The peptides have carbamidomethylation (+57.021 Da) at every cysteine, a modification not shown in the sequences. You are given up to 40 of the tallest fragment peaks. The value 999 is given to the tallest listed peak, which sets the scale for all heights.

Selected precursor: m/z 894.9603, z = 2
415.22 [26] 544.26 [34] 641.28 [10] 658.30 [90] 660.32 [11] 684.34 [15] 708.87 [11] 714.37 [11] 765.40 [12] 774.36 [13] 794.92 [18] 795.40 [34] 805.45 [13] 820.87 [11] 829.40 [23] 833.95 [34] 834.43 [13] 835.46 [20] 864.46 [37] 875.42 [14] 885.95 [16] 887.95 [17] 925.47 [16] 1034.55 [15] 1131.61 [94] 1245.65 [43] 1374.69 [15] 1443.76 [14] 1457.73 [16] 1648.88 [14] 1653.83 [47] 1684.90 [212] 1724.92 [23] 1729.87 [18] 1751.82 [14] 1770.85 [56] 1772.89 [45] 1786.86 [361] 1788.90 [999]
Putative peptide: AEK[+86.0368]ENPGLTQDIIM[+15.9949]K (40%)
Precursor neutral mass: 1787.906 Da
Labelled peaks: b3 (415.22) | b4 (544.26) | b5-NH3 (641.28) | b5 (658.30) | y13 2+ (794.92) | y7 (864.46) | precursor-H2O 2+ (885.95) | b8 (925.47) | y9 (1034.55) | y10 (1131.61) | y11 (1245.65) | y12 (1374.69) | precursor (1788.90)

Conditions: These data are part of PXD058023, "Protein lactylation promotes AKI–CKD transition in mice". This sample is of Mus musculus origin. The sample: material: kidney. Enzyme used for proteolysis: trypsin. The instrument used was timsTOF Pro. Fragment peaks have been charge-reduced to 1+ wherever their charge could be determined.